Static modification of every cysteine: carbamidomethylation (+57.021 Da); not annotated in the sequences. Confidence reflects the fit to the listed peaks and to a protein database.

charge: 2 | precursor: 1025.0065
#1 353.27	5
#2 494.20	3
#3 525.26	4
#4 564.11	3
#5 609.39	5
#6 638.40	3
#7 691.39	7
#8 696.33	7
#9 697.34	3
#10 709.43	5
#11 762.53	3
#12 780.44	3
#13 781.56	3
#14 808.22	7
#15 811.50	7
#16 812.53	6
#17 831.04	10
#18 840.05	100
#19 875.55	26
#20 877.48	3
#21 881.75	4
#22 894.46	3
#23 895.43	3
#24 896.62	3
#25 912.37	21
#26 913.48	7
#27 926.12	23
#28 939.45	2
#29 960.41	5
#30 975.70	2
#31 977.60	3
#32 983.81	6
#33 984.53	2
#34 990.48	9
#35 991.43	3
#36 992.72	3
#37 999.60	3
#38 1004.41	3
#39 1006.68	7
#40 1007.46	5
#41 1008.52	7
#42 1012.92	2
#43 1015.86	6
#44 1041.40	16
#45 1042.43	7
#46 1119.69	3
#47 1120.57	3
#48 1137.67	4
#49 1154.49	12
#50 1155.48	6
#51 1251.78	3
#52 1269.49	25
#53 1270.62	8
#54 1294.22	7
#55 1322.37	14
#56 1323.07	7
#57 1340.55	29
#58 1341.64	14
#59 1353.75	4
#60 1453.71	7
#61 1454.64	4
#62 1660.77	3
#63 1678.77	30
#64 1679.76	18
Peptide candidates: {"VVTAPQIADLETDSDM[Oxidation]TVK": "99%"}
Mods: oxidation on M16
Elemental formula: C86H145N21O34S
Theoretical neutral mass: 2047.9984 Da
Matched intensity: 79%
Cleavages seen: 12 of 18
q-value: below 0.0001
Stretches of unproven order: P5-Q6, T12-D13, M16-K19
Fragment matches: 353.27 b4-H2O | 494.20 y4 | 609.39 y5 | 691.39 b7-H2O | 696.33 y6 | 697.34 y6 13C | 709.43 b7 | 762.53 b8-H2O | 780.44 b8 | 831.04 y15-H2O^2 | 840.05 y15^2 | 875.55 y16^2 | 877.48 b9-H2O | 894.46 y8-H2O | 895.43 b9 | 912.37 y8 | 913.48 y8 13C | 926.12 y17^2 | 990.48 b10-H2O | 1008.52 b10 | 1041.40 y9 | 1042.43 y9 13C | 1119.69 b11-H2O | 1120.57 b11-NH3 | 1137.67 b11 | 1154.49 y10 | 1155.48 y10 13C | 1269.49 y11 | 1270.62 y11 13C | 1340.55 y12 | 1341.64 y12 13C | 1353.75 b13 | 1453.71 y13 | 1454.64 y13 13C | 1660.77 y15-H2O | 1678.77 y15 | 1679.76 y15 13C

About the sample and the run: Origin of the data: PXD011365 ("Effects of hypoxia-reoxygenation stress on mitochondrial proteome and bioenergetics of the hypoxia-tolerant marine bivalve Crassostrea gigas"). The material is from Magallana gigas. The sample: material: gill mitochondria; extract: phosphoprotein-enriched mitochondrial proteins. Enzyme used for proteolysis: trypsin. Expect fragment mass errors of up to 0.5 m/z.